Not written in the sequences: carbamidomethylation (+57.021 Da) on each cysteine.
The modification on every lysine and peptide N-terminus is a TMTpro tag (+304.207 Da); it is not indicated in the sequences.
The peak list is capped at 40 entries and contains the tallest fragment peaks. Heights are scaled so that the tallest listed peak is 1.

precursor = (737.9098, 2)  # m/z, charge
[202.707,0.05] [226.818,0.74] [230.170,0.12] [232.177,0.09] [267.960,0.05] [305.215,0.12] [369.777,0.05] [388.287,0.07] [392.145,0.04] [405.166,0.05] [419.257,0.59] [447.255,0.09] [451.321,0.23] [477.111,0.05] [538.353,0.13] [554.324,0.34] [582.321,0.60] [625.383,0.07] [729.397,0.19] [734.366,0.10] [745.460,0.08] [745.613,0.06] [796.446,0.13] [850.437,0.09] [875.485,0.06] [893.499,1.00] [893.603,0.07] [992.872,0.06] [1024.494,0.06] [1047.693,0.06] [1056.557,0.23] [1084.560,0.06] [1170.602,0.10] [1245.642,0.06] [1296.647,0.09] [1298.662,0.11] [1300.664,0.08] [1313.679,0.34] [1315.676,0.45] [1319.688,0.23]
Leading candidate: NYPGNSSK (confidence 99%)
Mods: only the fixed ones
Calculated mass: 1473.8073 Da
Share of listed intensity explained: 55%
Cleavages seen: 6 of 7
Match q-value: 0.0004
Source protein: Putative extracellular serine protease (Bd0376, Q6MQT4)
Protein positions: 383-390
Protein's organism: Bdellovibrio bacteriovorus
Measured neutral mass: 1473.805 Da
Order not fixed by the main ion series: G4-N5
Marked peaks: tag ion at 305.215, b1 at 419.257, y6++ at 447.255, y1 at 451.321, y2 at 538.353, a2 at 554.324, b2 at 582.321, y3 at 625.383, prec-NH3++ at 729.397, y5 at 796.446, b5 at 850.437, y6-H2O at 875.485, y6 at 893.499, b7 at 1024.494, y7 at 1056.557

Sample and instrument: Species sampled: Bdellovibrio bacteriovorus HD100. Conditions of this sample: strain: HD100 and K-12 MG1655; material: cell pellet; genotype: wild type; medium: Ca/HEPES buffer. Digestion protease: trypsin. The instrument in this experiment was Orbitrap Fusion Lumos.